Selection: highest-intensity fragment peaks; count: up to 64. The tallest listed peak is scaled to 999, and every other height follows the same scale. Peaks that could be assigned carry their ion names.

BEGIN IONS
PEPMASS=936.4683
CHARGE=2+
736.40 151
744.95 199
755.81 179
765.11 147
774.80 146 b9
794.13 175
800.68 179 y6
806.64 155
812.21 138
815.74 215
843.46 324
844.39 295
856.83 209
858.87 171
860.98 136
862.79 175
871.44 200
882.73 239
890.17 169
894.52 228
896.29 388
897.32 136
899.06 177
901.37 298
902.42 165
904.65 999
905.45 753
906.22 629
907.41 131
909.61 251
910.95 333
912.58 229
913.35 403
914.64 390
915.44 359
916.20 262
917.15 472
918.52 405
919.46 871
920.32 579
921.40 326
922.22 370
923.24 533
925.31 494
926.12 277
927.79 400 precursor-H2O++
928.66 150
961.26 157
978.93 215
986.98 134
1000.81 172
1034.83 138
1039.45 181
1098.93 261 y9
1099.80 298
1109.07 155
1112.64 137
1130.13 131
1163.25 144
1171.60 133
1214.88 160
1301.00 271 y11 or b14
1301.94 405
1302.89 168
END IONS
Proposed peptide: SVGAGSISDGQLEVM(ox)LHR
Probability correct: 0.90
Other contenders: -
Precursor mass error: +0.7 ppm
Intensity explained: 7%
Bonds covered: 2 of 17

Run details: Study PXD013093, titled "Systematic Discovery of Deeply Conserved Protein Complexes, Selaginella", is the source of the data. Sample origin: Selaginella moellendorffii. The sample: run type: fraction series; material: green tissue; extract: native protein extract, size exclusion chromatography; fraction: SEC fraction 20. The protease here was trypsin. Acquisition instrument: Orbitrap Fusion Lumos. Expect fragment mass errors of up to 0.5 m/z.